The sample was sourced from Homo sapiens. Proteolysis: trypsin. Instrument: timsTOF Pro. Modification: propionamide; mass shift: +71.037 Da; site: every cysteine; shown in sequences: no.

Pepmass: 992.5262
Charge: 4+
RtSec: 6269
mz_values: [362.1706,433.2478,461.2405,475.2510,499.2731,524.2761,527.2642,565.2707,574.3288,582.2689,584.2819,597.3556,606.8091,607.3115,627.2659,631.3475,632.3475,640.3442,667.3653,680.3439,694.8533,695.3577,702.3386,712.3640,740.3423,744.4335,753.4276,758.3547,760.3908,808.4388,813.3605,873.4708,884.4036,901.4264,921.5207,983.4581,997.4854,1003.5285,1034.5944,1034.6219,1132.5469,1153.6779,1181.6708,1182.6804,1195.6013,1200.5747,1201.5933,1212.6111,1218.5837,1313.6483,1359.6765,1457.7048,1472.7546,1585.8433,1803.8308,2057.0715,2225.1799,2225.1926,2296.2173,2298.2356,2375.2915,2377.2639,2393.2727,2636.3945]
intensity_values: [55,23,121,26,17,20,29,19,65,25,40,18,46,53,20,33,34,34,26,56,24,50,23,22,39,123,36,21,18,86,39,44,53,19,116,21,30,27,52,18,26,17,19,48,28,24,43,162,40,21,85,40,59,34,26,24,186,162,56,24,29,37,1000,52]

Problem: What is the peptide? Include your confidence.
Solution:
* FVDVLGLEEESLGSVPAPACALLLLFPLTAQHENFR - confident

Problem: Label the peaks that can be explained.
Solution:
y4: 565.2707
y5: 702.3386
y7: 901.4264
y10: 1212.6111
y10^2+: 606.8091
y11: 1359.6765
y11^2+: 680.3439
y12: 1472.7546
y13: 1585.8433
y17: 2057.0715
y19: 2225.1926
y20: 2296.2173
y21: 2393.2727
y24: 2636.3945
b3: 362.1706
b4: 461.2405
b5: 574.3288
b6: 631.3475
b7: 744.4335
b8: 873.4708
b11: 1218.5837
y6-17: 813.3605
y7-17: 884.4036
y10-17: 1195.6013
y21-18: 2375.2915
b11-18: 1200.5747
b12-18: 1313.6483
b14-18: 1457.7048
int. PACAL: 527.2642
int. PAPACA: 582.2689
int. PACALL: 640.3442
y10^2+ iso1: 607.3115